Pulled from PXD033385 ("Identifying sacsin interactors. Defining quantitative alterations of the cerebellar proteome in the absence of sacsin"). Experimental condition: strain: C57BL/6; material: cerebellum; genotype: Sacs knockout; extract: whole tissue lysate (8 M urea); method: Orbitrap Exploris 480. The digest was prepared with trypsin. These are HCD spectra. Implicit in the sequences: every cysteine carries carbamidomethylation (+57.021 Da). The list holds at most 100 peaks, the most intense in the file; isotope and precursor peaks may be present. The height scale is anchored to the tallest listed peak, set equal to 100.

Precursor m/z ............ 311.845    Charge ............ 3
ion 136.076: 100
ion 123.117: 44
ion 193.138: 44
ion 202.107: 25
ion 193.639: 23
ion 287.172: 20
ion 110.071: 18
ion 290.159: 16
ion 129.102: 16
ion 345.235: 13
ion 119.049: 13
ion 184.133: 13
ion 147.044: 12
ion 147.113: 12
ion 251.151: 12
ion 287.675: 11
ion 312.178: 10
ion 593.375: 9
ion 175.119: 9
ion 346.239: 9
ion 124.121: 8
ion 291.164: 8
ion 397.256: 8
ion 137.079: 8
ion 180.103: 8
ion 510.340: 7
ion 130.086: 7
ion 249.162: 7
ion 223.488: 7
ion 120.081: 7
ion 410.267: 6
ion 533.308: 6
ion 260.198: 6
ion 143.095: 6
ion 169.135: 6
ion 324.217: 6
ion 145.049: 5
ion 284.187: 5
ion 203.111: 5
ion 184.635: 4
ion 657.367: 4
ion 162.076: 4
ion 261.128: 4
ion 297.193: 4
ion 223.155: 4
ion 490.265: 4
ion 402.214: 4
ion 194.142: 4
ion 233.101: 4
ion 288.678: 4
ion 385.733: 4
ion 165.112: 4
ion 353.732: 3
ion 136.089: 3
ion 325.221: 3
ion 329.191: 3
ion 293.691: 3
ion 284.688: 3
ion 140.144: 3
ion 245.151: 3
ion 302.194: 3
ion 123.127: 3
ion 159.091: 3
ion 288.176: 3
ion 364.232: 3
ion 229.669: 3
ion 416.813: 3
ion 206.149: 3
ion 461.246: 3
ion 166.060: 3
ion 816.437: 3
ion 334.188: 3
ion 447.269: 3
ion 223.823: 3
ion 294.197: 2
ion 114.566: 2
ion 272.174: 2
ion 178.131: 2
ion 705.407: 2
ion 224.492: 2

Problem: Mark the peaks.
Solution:
| m/z | ion |
|---|---|
| 147.113 | y1 |
| 260.198 | y2 |
| 397.256 | y3 |
| 510.340 | y4 |
| 329.191 | y5++ |
| 385.733 | y6++ |
| 129.102 | y1-H2O |
| 130.086 | y1-NH3 |
| 593.375 | y5-CH4SO |
| 297.193 | y5-CH4SO++ |
| 353.732 | y6-CH4SO++ |
| 249.162 | a2 |
| 364.232 | internal IHL |
| 110.071 | imm(H) |
| 136.076 | imm(Y) |
| 137.079 | imm(Y) M+1 |

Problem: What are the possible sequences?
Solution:
1) YLM(+15.99)IHLK [99%]

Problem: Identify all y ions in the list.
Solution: y1, y2, y3, y4, y5 and y6.

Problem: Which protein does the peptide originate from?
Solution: Beta-chimaerin (CHN2, P52757, Homo sapiens), residues 405 to 411; it is shared, with other genes numbering 1.

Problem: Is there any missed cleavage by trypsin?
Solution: The peptide contains none.